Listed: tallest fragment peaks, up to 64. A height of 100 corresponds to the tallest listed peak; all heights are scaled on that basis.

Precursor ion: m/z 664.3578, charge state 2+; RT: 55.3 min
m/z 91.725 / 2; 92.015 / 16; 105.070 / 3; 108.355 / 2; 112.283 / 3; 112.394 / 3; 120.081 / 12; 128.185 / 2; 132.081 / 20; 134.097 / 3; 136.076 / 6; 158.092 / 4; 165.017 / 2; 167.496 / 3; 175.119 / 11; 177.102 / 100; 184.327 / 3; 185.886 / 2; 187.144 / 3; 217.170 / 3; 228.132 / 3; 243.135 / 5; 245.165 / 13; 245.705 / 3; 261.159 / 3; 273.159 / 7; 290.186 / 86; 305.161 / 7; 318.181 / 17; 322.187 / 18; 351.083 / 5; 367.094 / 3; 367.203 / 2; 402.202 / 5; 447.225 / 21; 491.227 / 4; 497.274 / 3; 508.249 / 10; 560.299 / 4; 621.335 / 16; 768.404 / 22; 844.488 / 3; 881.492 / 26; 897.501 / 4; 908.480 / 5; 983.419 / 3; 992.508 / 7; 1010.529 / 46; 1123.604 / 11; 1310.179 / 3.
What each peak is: imm F (120.081), y1-NH3 (158.092), y1 (175.119), a1 (177.102), int. LE (243.135), int. LF (261.159), a2 (290.186), y2-NH3 (305.161), b2 (318.181), y2 (322.187), b3 (447.225), y4-NH3 (491.227), y4 (508.249), b4 (560.299), y5 (621.335), y6 (768.404), y7 (881.492), y8-H2O (992.508), y8 (1010.529), y9 (1123.604)
Proposed sequence: [Carbamidomethyl]-FLELFLGEFR
P(correct): 0.85
Other possibilities: other, probability 0.15
Modifications: carbamidomethylation on the N-terminus
Molecular formula: C65H94N14O16
Calculated mass: 1326.6972 Da
Mass error: +2.9 ppm
Cleavages seen: 8 of 9
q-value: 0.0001
Precursor neutral mass: 1326.701 Da

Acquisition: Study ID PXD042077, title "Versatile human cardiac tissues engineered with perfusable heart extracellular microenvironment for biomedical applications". Taxon: Sus scrofa domesticus. Decellularized porcine heart extracellular matrix (HEM) hydrogel, used as a scaffold for engineered human cardiac tissues, was profiled by bottom-up proteomics. The design tests reproducibility across production batches from one donor (A#1–A#3) and across different donor hearts (A, B, C). Proteolysis: trypsin. Which instrument and fragmentation? Q Exactive HF and HCD.